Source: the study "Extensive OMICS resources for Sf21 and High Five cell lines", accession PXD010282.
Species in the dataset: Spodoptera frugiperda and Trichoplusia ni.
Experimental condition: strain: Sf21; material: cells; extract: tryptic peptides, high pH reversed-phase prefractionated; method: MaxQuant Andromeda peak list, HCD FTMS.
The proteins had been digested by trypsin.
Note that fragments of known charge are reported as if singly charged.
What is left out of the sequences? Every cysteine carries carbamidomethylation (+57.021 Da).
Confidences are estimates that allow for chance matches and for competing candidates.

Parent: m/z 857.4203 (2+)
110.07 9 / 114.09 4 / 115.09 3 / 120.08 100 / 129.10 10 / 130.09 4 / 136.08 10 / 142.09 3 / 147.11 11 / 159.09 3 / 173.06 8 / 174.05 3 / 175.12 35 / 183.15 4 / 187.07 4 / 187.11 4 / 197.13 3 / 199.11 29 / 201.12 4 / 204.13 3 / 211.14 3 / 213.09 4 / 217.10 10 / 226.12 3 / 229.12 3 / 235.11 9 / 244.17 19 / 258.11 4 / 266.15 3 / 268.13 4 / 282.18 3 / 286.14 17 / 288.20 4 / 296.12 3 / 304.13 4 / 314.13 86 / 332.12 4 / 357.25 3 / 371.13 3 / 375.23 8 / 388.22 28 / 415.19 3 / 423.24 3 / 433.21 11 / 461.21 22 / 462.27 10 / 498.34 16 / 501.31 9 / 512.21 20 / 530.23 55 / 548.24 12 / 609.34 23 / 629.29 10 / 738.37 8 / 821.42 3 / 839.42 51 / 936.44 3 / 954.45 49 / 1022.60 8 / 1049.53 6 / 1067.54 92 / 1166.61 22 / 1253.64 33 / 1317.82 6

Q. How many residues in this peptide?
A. 15 amino acid residues.

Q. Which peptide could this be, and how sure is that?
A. [Formyl]-LGDFSVIDTEFSSIR (0.90)

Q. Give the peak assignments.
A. 120.08 [immonium F], 1067.54 [y9], 314.13 [b3], 530.23 [b5-18], 839.42 [y7], 954.45 [y8], 175.12 [y1], 1253.64 [y11], 199.11 [b2], 609.34 [y5], 461.21 [b4], 1166.61 [y10], 286.14 [a3], 548.24 [b5], 433.21 [a4], 629.29 [b6-18], 462.27 [y4], 217.10 [int(FS-18)], 235.11 [int(FS)], 173.06 [int(GD)], 375.23 [y3], 738.37 [y6], 1049.53 [y9-18], 288.20 [y2], 114.09 [a1], 201.12 [int(SI)], 187.11 [int(SV)], 936.44 [y8-18], 821.42 [y7-18], 296.12 [b3-18], 142.09 [b1], 229.12 [int(ID)]

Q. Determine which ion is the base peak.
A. mz=120.08; ion=immonium F; description=the immonium ion of phenylalanine

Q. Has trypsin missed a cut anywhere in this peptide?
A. No, none.

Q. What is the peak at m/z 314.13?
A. At m/z 314.13 the ion is b3, which denotes the first 3 residues (LGD), charge 1+.

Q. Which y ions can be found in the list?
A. y1, y2, y3, y4, y5, y6, y7, y8, y9, y10 and y11.